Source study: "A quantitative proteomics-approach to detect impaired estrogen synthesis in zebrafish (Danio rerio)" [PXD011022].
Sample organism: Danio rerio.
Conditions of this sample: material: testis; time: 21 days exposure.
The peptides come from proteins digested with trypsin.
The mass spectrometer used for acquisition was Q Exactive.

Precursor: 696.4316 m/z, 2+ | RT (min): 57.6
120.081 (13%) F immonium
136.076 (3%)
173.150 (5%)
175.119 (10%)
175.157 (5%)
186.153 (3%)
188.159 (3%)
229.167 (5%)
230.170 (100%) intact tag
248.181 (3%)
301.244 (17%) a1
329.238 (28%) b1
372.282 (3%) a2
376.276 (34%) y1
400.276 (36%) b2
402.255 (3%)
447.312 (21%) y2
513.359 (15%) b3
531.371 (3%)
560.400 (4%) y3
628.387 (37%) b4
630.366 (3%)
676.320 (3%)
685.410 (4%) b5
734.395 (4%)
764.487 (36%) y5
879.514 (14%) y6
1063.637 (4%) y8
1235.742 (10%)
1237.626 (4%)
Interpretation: [TMT6plex]-VALN[Deamidated]GFLAK[TMT6plex]
Conf.: high, 99%
Not ruled out: none close
Modified residues: a TMT 6/10/11-plex tag on the N-terminus, deamidation on N4 and a TMT 6/10/11-plex tag on K9 | Elemental formula: C60[13C]8H112N12[15N]2O16 | Monoisotopic mass: 1390.8590 Da | Precursor mass error: -7.4 ppm | Explained intensity: 85% | Cleavages seen: 8 of 8 | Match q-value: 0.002 | Taxon: Danio rerio | Measured neutral mass: 1390.849 Da | Stretches of unproven order: none